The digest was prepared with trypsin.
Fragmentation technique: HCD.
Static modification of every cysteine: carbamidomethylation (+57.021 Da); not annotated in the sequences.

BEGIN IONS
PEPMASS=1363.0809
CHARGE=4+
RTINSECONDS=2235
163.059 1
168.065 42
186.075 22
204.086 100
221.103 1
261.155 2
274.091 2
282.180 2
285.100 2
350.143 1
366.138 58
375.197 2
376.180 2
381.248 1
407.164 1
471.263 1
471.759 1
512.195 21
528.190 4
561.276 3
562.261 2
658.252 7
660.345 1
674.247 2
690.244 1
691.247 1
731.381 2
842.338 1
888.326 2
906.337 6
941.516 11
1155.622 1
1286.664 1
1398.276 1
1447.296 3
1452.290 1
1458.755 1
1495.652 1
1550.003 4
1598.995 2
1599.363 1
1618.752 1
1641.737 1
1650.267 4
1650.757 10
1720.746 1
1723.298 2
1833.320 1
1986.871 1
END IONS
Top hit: unidentified